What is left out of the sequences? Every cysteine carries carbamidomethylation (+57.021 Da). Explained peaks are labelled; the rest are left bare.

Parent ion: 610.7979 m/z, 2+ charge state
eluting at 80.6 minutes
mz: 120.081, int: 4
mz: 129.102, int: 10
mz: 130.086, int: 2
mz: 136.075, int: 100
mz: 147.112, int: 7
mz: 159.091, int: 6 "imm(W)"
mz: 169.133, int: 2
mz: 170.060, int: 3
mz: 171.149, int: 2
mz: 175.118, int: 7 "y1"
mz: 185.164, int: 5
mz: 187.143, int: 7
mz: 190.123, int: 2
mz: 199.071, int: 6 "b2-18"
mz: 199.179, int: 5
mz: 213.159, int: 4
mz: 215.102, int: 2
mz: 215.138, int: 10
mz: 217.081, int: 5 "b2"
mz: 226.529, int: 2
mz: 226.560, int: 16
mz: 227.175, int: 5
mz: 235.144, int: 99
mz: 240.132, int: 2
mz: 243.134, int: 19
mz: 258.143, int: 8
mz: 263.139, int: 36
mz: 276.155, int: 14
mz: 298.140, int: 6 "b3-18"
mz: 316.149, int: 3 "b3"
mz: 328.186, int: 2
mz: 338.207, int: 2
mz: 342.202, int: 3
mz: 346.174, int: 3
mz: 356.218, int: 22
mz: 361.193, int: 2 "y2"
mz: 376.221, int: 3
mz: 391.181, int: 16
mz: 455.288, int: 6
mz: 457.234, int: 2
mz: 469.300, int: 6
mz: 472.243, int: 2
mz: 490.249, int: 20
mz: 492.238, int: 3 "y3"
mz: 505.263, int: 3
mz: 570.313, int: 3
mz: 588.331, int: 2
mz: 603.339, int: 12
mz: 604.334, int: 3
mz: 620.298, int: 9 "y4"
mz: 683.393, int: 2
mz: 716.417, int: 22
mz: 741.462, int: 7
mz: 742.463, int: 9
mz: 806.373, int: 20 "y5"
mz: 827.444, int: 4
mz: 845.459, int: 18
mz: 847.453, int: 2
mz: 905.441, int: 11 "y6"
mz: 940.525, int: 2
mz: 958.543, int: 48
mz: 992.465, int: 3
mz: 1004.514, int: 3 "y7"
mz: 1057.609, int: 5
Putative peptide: ESVVWQMWR - fairly high, 90%
Molecular formula: C56H81N15O14S
Precursor error: +0.4 ppm
Bond coverage: 7 of 8
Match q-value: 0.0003
From protein: Glycosyl hydrolase-like 10 domain-containing protein (Ferpe_1019, H9UC85)
Neutral mass: 1219.581 Da
Stretches of unproven order: E1-S2
Probable second peptide in the scan: YVLELIVDEK, 2+, precursor 610.84. Ions: y1 147.11, b2 263.14, y2 276.16, b3 376.22, y3 391.18, y4 490.25, b4 505.26, y6 716.42, y7 845.46, y8 958.54, y9 1057.61

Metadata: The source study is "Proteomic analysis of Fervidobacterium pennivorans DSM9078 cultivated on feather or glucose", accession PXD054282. The sample derives from Fervidobacterium pennivorans DSM 9078. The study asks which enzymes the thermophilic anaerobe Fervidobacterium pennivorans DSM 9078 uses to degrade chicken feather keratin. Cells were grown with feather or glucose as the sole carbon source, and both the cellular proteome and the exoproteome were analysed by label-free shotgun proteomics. Digestion: trypsin. Instrument | Orbitrap Exploris 480.